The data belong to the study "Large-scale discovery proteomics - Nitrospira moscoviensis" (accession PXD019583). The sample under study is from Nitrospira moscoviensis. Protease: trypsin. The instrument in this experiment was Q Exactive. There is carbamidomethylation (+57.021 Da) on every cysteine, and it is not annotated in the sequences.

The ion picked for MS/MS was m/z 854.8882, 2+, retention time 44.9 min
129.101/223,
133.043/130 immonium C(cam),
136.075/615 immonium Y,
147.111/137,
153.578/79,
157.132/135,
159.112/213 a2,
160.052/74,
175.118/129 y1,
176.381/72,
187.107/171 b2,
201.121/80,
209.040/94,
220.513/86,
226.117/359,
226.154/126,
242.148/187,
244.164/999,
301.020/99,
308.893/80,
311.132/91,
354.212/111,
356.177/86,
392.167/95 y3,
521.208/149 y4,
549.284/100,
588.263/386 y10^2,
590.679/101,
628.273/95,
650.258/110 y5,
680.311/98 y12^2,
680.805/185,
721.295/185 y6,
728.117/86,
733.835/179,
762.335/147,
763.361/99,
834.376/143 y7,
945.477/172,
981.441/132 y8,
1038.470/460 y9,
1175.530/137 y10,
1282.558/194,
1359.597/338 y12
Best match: SVYPSHGFLAEECGR
Assignment confidence: confident, 99%
Next best: nothing close
Modified residues: only the fixed ones
Explained intensity: 44%
Cleavages seen: 11 of 14
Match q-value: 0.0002
From protein: Inositol-1-monophosphatase (NITMOv2_0041, A0A0K2G6C9)
Position in protein: 117-131
Measured neutral mass: 1707.762 Da
Order not fixed by the main ion series: S1-V2, P4-S5, C13-G14